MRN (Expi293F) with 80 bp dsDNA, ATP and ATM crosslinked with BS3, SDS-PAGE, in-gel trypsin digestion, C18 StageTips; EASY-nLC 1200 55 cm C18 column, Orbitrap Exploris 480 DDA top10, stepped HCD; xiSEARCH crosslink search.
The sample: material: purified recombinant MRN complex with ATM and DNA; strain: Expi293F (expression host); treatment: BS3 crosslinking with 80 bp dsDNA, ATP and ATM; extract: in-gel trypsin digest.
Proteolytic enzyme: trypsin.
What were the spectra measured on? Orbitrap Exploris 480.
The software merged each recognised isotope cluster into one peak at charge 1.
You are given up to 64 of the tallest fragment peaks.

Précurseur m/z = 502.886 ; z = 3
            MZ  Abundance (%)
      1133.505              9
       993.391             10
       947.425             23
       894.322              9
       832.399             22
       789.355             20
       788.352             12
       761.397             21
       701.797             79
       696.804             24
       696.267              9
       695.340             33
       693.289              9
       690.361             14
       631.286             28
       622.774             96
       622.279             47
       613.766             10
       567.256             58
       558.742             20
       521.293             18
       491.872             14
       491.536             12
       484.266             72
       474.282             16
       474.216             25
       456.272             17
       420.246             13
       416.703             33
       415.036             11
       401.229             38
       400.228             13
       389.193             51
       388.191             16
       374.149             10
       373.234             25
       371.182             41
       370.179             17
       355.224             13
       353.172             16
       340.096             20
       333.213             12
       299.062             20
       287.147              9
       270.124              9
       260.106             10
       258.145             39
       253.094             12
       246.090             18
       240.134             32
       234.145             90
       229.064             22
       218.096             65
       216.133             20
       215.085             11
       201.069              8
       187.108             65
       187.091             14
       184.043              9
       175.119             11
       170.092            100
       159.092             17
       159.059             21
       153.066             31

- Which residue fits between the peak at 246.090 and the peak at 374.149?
  With a residue mass of 128.059, glutamine (Q) matches the gap of 128.059.

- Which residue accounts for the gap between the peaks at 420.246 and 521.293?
  Gap of 101.047 observed, consistent with residue mass 101.048 for threonine (T).

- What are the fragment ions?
  234.145 (y2 +SK) | 333.213 (y3 +V) | 420.246 (y4 +S) | 521.293 (y5 +T) | 695.340 (y6 +C[Propionamide]) | 832.399 (y7 +H) | 416.703 (y7²⁺) | 947.425 (y8 +D) | 474.216 (y8²⁺) | 1133.505 (y9 +W) | 567.256 (y9²⁺) | 631.286 (y10²⁺ +Q) | 696.804 (y11²⁺ +M) | 246.090 (b2 +NM) | 374.149 (b3 +Q) | 216.133 (y2-H2O) | 558.742 (y9-NH3²⁺) | 622.279 (y10-H2O²⁺) | 622.774 (y10-NH3²⁺) | 229.064 (b2-NH3) | 218.096 (a2) | 187.108 (internal SV) | 253.094 (internal DH) | 260.106 (internal MQ) | 159.092 (imm W)

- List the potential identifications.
  NMQWDHC[Propionamide]TSVSK [good]

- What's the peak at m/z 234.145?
  The peak at m/z 234.145 is the ion y2, which here means the last 2 residues (SK), charge 1+.